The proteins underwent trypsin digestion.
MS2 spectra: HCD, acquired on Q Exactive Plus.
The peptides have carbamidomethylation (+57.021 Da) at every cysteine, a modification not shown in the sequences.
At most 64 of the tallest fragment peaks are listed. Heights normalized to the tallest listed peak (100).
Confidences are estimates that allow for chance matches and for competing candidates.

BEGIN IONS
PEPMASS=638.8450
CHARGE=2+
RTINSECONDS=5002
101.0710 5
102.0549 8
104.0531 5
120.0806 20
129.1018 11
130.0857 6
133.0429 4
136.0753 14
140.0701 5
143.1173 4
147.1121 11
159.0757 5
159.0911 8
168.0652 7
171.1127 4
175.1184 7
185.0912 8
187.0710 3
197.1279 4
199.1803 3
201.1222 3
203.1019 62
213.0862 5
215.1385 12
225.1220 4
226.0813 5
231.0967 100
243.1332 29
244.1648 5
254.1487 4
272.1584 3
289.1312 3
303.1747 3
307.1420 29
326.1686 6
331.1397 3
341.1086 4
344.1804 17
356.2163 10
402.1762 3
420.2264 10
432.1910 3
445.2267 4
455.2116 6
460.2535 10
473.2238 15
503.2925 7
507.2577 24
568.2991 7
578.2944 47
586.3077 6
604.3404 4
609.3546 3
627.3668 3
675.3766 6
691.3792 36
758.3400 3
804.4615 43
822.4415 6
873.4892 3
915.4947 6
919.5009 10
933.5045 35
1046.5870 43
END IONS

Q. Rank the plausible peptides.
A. TELELIASLCK (high, 99%)

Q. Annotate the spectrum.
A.
147.1121 → y1
307.1420 → y2
420.2264 → y3
507.2577 → y4
578.2944 → y5
691.3792 → y6
804.4615 → y7
933.5045 → y8
1046.5870 → y9
231.0967 → b2
344.1804 → b3
473.2238 → b4
586.3077 → b5
129.1018 → y1-H2O
130.0857 → y1-NH3
289.1312 → y2-H2O
915.4947 → y8-H2O
213.0862 → b2-H2O
326.1686 → b3-H2O
455.2116 → b4-H2O
568.2991 → b5-H2O
203.1019 → a2
445.2267 → a4
159.0757 → int(AS)
201.1222 → int(SL)
215.1385 → int(EL-CO)
225.1220 → int(EL-H2O)
243.1332 → int(EL)
254.1487 → int(IAS-H2O)
272.1584 → int(IAS)
356.2163 → int(LEL)
432.1910 → int(ASLC)
102.0549 → imm(E)
133.0429 → imm(C(cam))

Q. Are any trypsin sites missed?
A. None present.

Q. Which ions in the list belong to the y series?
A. y1, y2, y3, y4, y5, y6, y7, y8 and y9.